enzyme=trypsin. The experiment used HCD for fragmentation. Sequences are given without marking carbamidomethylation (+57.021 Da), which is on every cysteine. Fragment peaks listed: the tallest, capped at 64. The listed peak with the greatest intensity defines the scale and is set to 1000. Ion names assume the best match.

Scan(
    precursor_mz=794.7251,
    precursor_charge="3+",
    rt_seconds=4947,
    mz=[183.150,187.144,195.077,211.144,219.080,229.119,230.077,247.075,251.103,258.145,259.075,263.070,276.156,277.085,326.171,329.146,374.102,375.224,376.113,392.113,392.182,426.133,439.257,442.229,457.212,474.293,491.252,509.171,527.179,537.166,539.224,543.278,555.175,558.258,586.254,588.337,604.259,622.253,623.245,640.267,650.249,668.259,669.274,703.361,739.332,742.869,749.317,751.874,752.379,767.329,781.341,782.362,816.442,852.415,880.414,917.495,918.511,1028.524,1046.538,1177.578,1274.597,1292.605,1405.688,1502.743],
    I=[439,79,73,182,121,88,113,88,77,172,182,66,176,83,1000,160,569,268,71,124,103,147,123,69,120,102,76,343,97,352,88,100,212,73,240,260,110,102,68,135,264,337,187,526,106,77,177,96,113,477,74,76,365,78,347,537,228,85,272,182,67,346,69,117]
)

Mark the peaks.
276.156: y2 +EK
375.224: y3 +V
474.293: y4 +V
588.337: y5 +N
703.361: y6 +D
816.442: y7 +I
917.495: y8 +T
1046.538: y9 +E
1177.578: y10 +M
1292.605: y11 +D
1405.688: y12 +I
1502.743: y13 +P
751.874: y13 2+
277.085: b2 +EM(+15.99)
392.113: b3 +D
555.175: b4 +Y
668.259: b5 +I
767.329: b6 +V
880.414: b7 +L
258.145: y2-H2O
1028.524: y9-H2O
1274.597: y11-H2O
742.869: y13-H2O 2+
259.075: b2-H2O
374.102: b3-H2O
537.166: b4-H2O
604.259: b5-CH4SO
650.249: b5-H2O
749.317: b6-H2O
527.179: a4
640.267: a5
739.332: a6
852.415: a7
183.150: int LP-CO
211.144: int LP
219.080: int DM-CO
229.119: int ID
230.077: int DN
247.075: int DM
263.070: int M(+15.99)D
326.171: int PID
329.146: int DNV
392.182: int DYI
426.133: int M(+15.99)DY
439.257: int LPID
442.229: int IDNV
457.212: int PIDM
491.252: int DYIV
586.254: int PIDME
752.379: y13 2+ M+1

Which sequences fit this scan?
EM(+15.99)DYIVLPIDMETIDNVVEK (almost certain, 99%)

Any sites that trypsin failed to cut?
No site was missed.

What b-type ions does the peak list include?
b2, b3, b4, b5, b6 and b7.

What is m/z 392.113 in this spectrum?
That's b3 at m/z 392.113, in other words the first 3 residues (EMD), charge 1+.